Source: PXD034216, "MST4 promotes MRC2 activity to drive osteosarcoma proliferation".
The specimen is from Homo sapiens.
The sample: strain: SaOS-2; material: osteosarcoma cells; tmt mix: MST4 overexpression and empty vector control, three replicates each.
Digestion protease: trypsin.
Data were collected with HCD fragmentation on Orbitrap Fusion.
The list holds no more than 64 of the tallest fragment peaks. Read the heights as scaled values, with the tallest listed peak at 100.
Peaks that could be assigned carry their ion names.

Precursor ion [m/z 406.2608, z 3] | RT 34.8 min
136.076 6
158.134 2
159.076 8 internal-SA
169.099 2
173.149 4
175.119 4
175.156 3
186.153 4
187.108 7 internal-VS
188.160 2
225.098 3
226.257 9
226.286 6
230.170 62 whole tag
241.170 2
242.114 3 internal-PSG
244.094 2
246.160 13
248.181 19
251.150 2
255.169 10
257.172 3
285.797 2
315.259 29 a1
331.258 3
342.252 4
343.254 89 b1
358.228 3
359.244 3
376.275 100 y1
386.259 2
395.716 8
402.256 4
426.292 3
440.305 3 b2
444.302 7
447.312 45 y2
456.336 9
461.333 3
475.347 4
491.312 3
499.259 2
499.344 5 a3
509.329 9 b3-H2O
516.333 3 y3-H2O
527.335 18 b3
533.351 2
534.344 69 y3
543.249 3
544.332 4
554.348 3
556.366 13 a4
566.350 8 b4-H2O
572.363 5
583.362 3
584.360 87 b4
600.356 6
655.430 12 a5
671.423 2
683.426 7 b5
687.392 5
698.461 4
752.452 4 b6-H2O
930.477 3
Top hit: [TMT6plex]-LPSGVSAK[TMT6plex]
Conf.: 0.99
Not ruled out: -
Mods: a TMT 6/10/11-plex tag on the N-terminus and a TMT 6/10/11-plex tag on K8; Molecular formula: C49[13C]8H99N11[15N]2O15; Calculated monoisotopic mass: 1215.7593 Da; Error: +1.1 ppm; Matched intensity: 75%; Source protein: RRP12-like protein (RRP12, Q5JTH9); Taxon: Homo sapiens; Precursor neutral mass: 1215.761 Da; Order taken from the database: none